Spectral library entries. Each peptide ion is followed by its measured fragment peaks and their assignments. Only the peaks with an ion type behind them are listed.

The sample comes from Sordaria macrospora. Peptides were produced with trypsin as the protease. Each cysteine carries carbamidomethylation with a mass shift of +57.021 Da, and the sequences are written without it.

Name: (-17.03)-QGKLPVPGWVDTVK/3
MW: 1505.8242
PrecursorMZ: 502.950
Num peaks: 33
127.087 8 int PG-CO
129.102 26 y1-H2O
130.086 7 y1-NH3
147.113 20 y1
155.082 17 int PG
159.092 29 imm. W
183.151 2 int LP-CO
211.144 2 int LP
244.109 3 int GW
246.182 5 y2
297.156 9 b3
298.142 2 int VDT-H2O
316.148 2 int VDT
341.161 18 int PGW
347.229 20 y3
351.203 3 int PVPG
365.692 5 y6-NH3²⁺
382.246 12 a4
392.230 30 b4-H2O
401.182 2 int WVD
410.240 100 b4
440.229 5 int VPGW
451.243 29 y8²⁺
462.257 23 y4
479.299 17 a5
507.294 50 b5
555.257 15 int PGWVD
561.324 27 y5
578.367 62 a6
606.361 79 b6
747.406 24 y6
804.422 73 y7
901.477 54 y8
P(correct): 0.99